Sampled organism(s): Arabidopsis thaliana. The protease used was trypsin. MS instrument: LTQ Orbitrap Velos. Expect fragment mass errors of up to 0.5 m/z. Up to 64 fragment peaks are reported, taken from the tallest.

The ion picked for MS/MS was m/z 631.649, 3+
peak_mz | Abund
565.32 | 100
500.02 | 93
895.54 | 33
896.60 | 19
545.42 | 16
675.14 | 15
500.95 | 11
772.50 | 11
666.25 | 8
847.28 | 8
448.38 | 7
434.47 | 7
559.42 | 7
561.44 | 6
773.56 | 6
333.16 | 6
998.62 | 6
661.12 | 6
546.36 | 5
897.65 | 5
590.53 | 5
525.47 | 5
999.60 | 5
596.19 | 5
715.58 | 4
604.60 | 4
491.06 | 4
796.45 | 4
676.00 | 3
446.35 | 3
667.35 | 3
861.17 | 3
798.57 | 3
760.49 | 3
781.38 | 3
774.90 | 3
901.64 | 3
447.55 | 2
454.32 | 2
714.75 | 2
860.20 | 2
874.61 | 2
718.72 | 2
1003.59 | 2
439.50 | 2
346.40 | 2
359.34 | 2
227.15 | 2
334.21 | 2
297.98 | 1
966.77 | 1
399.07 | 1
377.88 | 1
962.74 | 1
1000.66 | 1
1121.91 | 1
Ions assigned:
y2	333.16
y9++	500.02
y4	545.42
y4 isotope	546.36
b9++	561.44
b12-H2O++	666.25
b12++	675.14
y6	715.58
y7	772.50
y7 isotope	773.56
b6	796.45
b7	895.54
b7 isotope	896.60
y8	901.64
y9	998.62
y9 isotope	999.60
Best hit: FDHPIWVPEGGIPDWK (99%)
Monoisotopic mass: 1891.9257 Da
Explained intensity: 51%
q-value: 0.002